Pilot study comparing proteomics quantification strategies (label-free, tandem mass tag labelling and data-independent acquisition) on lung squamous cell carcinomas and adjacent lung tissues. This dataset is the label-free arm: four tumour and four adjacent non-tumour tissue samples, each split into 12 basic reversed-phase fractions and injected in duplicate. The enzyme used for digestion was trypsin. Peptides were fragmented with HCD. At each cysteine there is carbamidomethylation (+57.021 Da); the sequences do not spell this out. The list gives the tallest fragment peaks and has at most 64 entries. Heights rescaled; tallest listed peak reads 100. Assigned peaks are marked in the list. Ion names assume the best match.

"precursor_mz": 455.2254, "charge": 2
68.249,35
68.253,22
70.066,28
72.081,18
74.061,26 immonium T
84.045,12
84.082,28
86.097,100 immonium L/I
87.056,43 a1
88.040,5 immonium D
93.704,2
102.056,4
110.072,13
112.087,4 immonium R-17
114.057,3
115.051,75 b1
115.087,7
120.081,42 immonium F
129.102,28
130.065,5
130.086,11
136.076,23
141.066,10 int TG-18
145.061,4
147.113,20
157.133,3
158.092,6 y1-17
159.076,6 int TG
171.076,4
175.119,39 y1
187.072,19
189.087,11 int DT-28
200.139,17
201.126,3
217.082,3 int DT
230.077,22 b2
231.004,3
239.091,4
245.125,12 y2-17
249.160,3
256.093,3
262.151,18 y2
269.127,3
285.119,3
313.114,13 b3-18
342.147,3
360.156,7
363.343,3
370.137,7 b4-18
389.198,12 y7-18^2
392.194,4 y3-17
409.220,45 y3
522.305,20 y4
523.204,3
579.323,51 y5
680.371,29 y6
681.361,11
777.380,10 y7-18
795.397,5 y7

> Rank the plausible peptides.
(+43.01)-ADTGLFSR [0.99]

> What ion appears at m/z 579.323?
Identity of m/z 579.323: y5 - the last 5 residues (GLFSR), charge 1+.

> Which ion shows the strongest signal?
You are looking at immonium L/I at m/z 86.097, which corresponds to the immonium ion of leucine or isoleucine.

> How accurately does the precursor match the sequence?
We calculate m/z 455.2249, so the error is +1.2 ppm.

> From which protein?
Tripartite motif-containing protein 29 (TRIM29, Q14134), residues 156 to 163.